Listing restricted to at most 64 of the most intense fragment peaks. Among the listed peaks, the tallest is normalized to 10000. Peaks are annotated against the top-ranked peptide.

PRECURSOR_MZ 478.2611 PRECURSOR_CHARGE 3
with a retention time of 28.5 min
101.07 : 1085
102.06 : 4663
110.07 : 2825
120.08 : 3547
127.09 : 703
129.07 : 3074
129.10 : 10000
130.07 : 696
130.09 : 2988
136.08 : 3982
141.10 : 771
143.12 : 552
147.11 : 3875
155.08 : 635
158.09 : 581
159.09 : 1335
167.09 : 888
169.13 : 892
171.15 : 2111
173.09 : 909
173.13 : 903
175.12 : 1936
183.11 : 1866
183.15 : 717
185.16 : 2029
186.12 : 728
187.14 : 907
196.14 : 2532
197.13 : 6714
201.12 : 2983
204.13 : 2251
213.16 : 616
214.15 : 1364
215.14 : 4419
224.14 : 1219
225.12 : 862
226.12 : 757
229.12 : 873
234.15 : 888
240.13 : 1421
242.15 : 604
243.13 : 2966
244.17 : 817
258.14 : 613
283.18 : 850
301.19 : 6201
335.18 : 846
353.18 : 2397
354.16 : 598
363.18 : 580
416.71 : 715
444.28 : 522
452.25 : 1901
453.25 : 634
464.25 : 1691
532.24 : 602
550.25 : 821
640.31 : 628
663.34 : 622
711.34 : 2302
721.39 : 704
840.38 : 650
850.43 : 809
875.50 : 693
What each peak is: 147.11 -> y1; 204.13 -> y2; 301.19 -> y3; 464.25 -> y4; 721.39 -> y6; 850.43 -> y7; 242.15 -> b2; 129.10 -> y1-H2O; 130.09 -> y1-NH3; 186.12 -> y2-H2O; 283.18 -> y3-H2O; 416.71 -> y7-H2O++; 224.14 -> b2-H2O; 225.12 -> b2-NH3; 353.18 -> b3-H2O; 354.16 -> b3-NH3; 452.25 -> b4-H2O; 101.07 -> a1; 214.15 -> a2; 550.25 -> internal-EEKY; 102.06 -> immonium E; 136.08 -> immonium Y
Possible peptides:
1. QIEVLEEKYPGK [0.99]
Modified residues: none
Formula: C65H105N15O21
Calculated mass: 1431.7609 Da
Share of listed intensity explained: 45%
Cleavages seen: 7 of 11
Precursor neutral mass: 1431.761 Da
Order taken from the database: Q1-I2, E3-L5, E7-K8

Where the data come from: Proteins were proteolysed with trypsin. The fragmentation method was HCD.